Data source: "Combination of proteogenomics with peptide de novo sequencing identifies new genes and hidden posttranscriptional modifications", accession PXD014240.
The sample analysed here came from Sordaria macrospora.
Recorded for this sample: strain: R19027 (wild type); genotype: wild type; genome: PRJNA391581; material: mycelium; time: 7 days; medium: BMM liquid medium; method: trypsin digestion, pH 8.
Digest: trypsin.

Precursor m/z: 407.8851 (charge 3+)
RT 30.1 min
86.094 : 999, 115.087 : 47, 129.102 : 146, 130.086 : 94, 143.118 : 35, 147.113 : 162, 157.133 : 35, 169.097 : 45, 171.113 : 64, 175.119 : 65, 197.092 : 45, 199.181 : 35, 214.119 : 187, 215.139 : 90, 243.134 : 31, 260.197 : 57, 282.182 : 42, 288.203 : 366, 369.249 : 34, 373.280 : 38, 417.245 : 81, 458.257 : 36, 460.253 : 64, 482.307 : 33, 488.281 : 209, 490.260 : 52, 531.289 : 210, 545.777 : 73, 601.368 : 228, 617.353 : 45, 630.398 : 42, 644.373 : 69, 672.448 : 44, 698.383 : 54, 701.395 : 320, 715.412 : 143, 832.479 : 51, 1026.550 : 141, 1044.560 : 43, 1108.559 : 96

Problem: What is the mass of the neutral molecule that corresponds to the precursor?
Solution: 1220.633 Da; that is (m/z − 1.00728) times 3.

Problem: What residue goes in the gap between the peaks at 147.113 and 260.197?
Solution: Spacing 113.084 -> leucine or isoleucine (L/I), residue mass 113.084.

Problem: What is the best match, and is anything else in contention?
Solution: LEM[Oxidation]SKEDLLK
Match probability: 0.99

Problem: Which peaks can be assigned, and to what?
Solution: {"86.094": "immonium L/I", "147.113": "y1", "129.102": "y1-H2O", "1108.559": "y9", "130.086": "y1-NH3", "215.139": "a2", "545.777": "y9-H2O^2+", "260.197": "y2", "490.260": "y8^2+", "832.479": "y7", "617.353": "y5", "1044.560": "y9-CH4SO", "373.280": "y3", "243.134": "b2"}
Another precursor seems to contribute: VNIAELR (2+), giving y1 175.119, b2 214.119, y2 288.203, y3 417.245, y4 488.281, y5 601.368, y6 715.412